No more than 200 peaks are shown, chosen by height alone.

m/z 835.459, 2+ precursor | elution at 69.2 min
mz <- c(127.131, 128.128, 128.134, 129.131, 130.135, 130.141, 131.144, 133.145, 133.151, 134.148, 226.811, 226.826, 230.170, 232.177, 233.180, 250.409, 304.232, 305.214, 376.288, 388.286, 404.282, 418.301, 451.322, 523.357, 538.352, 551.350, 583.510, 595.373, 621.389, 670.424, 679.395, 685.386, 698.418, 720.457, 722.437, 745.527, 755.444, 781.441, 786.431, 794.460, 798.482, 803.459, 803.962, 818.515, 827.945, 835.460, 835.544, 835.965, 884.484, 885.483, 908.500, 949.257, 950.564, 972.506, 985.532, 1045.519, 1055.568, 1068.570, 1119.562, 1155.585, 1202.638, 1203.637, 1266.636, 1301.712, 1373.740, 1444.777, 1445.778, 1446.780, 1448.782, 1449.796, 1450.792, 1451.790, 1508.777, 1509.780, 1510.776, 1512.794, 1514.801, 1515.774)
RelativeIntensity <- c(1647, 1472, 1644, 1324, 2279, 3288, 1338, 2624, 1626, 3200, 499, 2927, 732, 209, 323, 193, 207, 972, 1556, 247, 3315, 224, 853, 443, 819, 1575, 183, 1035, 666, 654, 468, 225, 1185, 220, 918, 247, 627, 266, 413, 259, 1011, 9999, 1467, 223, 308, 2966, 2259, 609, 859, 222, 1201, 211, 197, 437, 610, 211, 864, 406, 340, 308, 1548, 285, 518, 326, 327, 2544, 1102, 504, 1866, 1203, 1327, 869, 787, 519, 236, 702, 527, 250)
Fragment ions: 451.322 y1 | 538.352 y2 | 685.386 y3 | 786.431 y4 | 972.506 y6 | 1119.562 y7 | 1266.636 y8 | 404.282 b1 | 551.350 b2 | 698.418 b3 | 755.444 b4 | 884.484 b5 | 985.532 b6 | 621.389 y3-CH4SO | 722.437 y4-CH4SO | 908.500 y6-CH4SO | 1055.568 y7-CH4SO | 1202.638 y8-CH4SO | 1068.570 b7-CH4SO | 376.288 a1 | 523.357 a2 | 670.424 a3 | 803.459 prec-CH4SO++ | 835.460 prec++ | 305.214 tag ion | 127.131 reporter | 128.128 reporter | 128.134 reporter | 129.131 reporter | 130.135 reporter | 130.141 reporter | 131.144 reporter | 133.145 reporter | 133.151 reporter | 134.148 reporter | 803.962 prec-CH4SO++ iso1 | 835.965 prec++ iso1 | 885.483 b5 iso1 | 1203.637 y8-CH4SO iso1
Proposed sequence: [TMTpro]-VFFGETM[Oxidation]SK[TMTpro]
ID confidence: high
Not ruled out: none close
Mods: a TMTpro tag on the N-terminus, oxidation on M7 and a TMTpro tag on K9; Formula: C64[13C]14H122N12[15N]4O21S; Calculated mass: 1668.9042 Da; Matched intensity: 69%; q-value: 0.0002; Species: Bdellovibrio bacteriovorus; Neutral mass: 1668.903 Da; Order not shown by the fragments: none

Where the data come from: The biological source of the sample is Bdellovibrio bacteriovorus HD100. Conditions of this sample: strain: HD100 and K-12 MG1655; material: cell pellet; genotype: wild type; medium: Ca/HEPES buffer. Enzyme used for proteolysis: trypsin. The measurements were made on Orbitrap Fusion Lumos.